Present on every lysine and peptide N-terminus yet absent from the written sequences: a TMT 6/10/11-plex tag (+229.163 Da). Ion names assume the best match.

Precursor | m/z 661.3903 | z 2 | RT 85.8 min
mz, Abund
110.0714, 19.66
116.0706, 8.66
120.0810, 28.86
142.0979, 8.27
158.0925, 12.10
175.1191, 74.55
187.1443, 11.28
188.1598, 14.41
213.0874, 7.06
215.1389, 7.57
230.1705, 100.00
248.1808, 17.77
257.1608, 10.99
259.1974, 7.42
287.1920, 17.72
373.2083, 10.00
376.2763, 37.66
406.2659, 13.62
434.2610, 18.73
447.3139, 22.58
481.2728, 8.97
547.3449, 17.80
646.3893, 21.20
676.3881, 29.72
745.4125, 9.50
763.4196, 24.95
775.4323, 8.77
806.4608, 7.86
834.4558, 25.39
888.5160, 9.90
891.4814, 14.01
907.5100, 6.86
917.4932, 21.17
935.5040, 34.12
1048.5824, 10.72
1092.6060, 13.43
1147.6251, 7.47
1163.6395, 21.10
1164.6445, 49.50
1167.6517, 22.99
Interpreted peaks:
F immonium: 120.0810
y1-NH3: 158.0925
y1: 175.1191
internal TL-CO: 187.1443
internal TL: 215.1389
cleaved tag: 230.1705
y2-NH3: 257.1608
a1: 259.1974
b1: 287.1920
internal SATL: 373.2083
a2: 406.2659
b2: 434.2610
b3: 547.3449
y6: 646.3893
b4: 676.3881
b5-H2O: 745.4125
b5: 763.4196
y7: 775.4323
a6: 806.4608
b6: 834.4558
y8: 888.5160
a7: 907.5100
b7-H2O: 917.4932
b7: 935.5040
b8: 1048.5824
Peptide: GFLESATLVR
Estimated probability: 99%
Could also be: none
Mods: only the fixed ones | Formula: C57[13C]4H101N14[15N]O17 | Precursor error: +4.2 ppm | Explained intensity: 66% | Cleavages seen: 9 of 9 | From protein: Zinc finger protein 672 (ZNF672, Q499Z4) | Residues: 235-244 | Species: Homo sapiens

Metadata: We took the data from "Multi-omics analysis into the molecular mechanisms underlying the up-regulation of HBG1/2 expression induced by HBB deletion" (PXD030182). The biological source of the sample is Homo sapiens. Sample conditions: strain: HUDEP2; material: cells; mixed conditions: wild type and HBB knockout. Digested with trypsin. Mass spectrometer LTQ Orbitrap, fragmentation HCD.